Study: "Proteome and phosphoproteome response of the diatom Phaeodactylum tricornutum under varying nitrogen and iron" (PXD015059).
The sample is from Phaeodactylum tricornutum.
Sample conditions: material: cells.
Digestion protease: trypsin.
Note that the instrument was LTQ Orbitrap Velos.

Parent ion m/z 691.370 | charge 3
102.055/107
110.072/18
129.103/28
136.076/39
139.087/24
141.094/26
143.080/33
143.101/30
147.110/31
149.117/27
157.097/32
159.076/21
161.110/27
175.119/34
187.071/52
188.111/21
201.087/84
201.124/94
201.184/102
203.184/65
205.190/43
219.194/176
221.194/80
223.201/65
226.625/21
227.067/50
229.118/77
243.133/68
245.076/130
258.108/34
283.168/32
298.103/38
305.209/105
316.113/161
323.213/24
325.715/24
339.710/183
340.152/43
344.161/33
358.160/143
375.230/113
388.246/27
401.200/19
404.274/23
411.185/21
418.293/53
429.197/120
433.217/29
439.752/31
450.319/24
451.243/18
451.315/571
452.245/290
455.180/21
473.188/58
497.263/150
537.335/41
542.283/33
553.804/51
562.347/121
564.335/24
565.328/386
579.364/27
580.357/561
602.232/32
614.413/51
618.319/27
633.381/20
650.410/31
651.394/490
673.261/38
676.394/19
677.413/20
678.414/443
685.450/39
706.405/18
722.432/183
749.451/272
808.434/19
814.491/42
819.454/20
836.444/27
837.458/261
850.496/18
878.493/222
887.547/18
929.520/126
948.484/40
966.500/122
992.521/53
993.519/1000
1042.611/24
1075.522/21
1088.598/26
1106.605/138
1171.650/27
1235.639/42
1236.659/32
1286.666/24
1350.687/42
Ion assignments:
451.315,y1
580.357,y2
651.394,y3
722.432,y4
837.458,y5
966.500,y6
452.245,b1
565.328,b2
678.414,b3
749.451,b4
878.493,b5
993.519,b6
1106.605,b7
1235.639,b8
562.347,y2-H2O
633.381,y3-H2O
819.454,y5-H2O
948.484,y6-H2O
614.413,b3-CH4SO
685.450,b4-CH4SO
814.491,b5-CH4SO
929.520,b6-CH4SO
1042.611,b7-CH4SO
1088.598,b7-H2O
1171.650,b8-CH4SO
1286.666,b9-CH4SO
537.335,a2
850.496,a5
143.080,internal-AA
159.076,internal-DA-CO
187.071,internal-DA
201.087,internal-AE
201.124,internal-DL-CO
227.067,internal-ED-H2O
229.118,internal-DL
243.133,internal-LE
245.076,internal-ED
258.108,internal-DAA
298.103,internal-AED-H2O
316.113,internal-AED
358.160,internal-EDL
429.197,internal-LAED
473.188,internal-DLED
102.055,imm(E)
305.209,tag ion
Interpretation: (itraq8)-M(ox)ILAEDLEDAAEK(itraq8)
Est. probability: 0.99
Intensity explained: 75% | Backbone bonds with an ion: 12 of 12 | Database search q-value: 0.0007 | Residues whose order the peaks leave open: none